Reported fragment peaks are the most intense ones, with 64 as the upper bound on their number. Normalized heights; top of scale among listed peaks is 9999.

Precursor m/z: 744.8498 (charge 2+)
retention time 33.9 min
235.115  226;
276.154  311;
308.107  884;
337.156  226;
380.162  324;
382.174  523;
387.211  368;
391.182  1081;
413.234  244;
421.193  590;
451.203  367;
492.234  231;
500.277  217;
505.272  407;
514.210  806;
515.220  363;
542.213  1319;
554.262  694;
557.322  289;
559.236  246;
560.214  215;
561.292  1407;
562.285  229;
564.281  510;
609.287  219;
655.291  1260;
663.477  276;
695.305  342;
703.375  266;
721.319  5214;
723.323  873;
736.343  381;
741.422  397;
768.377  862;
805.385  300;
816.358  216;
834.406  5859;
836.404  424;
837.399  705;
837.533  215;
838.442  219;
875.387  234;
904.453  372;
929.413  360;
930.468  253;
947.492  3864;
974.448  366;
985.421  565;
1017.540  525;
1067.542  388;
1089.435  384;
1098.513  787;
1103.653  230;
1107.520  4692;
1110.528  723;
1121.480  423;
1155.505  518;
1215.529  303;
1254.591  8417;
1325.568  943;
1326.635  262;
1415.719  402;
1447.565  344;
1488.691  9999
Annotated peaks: {"276.154": "y2", "308.107": "int(FC(+57.02))", "382.174": "b3", "391.182": "y3", "421.193": "int(FC(+57.02)I)", "514.210": "a4", "542.213": "b4", "554.262": "y9++", "561.292": "y5", "655.291": "b5", "721.319": "y6", "736.343": "p-NH3++", "768.377": "b6", "834.406": "y7", "930.468": "y8-NH3", "947.492": "y8", "985.421": "b8", "1098.513": "b9", "1107.520": "y9", "1254.591": "y10", "1488.691": "p"}
Top hit: YAFC(+57.02)ILC(+57.02)GIDEK (near certain, 99%)
PTMs: carbamidomethylation on C4 and carbamidomethylation on C7
Calculated mass: 1487.6789 Da
Explained intensity: 76%
Cleavages seen: 9 of 11
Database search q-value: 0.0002
Residues the ladder does not order: Y1-A2, E11-K12

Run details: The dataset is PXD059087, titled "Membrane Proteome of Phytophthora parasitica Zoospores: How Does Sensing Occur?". The biological material was derived from Phytophthora nicotianae. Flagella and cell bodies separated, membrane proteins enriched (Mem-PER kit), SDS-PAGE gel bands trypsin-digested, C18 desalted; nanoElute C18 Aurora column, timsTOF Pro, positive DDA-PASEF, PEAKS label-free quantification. Experimental condition: material: zoospore flagella membrane fraction; time: zoospore stage; medium: V8 liquid medium, then 2% water agar for 7 days, zoospores released in water; extract: membrane-enriched (Mem-PER), SDS-PAGE gel band in-gel tryptic digest. The sample was digested using trypsin. Which instrument? timsTOF Pro.